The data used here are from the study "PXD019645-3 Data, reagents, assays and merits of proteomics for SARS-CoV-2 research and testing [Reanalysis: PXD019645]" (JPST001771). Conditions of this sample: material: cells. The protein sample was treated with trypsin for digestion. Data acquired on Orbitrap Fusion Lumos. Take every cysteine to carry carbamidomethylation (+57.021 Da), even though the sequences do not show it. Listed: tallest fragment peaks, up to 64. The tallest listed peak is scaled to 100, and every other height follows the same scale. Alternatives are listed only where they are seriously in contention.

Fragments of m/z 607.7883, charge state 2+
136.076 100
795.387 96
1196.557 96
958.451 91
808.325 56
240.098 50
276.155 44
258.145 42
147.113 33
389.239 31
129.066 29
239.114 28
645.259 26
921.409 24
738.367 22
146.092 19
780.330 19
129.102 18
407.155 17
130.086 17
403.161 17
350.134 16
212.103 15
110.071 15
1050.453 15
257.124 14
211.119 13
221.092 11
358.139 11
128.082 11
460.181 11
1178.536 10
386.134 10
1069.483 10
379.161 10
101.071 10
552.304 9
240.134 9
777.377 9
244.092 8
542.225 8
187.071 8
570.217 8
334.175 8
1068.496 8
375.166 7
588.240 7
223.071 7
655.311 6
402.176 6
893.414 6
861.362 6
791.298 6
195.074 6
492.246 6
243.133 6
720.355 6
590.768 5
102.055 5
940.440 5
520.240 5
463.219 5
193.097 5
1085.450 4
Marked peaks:
y1 +K: 147.113
y2 +E: 276.155
y3 +I: 389.239
y4 +Y: 552.304
y6 +EG: 738.367
y7 +G: 795.387
y8 +Y: 958.451
b2 +QQ: 257.124
y1-H2O: 129.102
y1-NH3: 130.086
y2-H2O: 258.145
y6-H2O: 720.355
y7-H2O: 777.377
y8-H2O: 940.440
y9-H2O: 1068.496
y9-NH3: 1069.483
b2-H2O: 239.114
b2-NH3: 240.098
b3-H2O: 402.176
b3-NH3: 403.161
b4-NH3: 460.181
b5-H2O: 588.240
b6-H2O: 645.259
b7-H2O: 808.325
b8-H2O: 921.409
b9-H2O: 1050.453
a1: 101.071
int(GE): 187.071
int(YG-CO): 193.097
int(YG): 221.092
int(IE): 243.133
int(GEG): 244.092
int(GYI): 334.175
int(YGE): 350.134
int(YGEG): 407.155
int(EGYI): 463.219
imm(E): 102.055
imm(Y): 136.076
Potential peptides:
  QQYGEGYIEK, 0.99
Chemical formula: C54H79N13O19
Monoisotopic mass: 1213.5615 Da
Matched intensity: 72%
Bond coverage: 7 of 9
Stretches of unproven order: E5-G6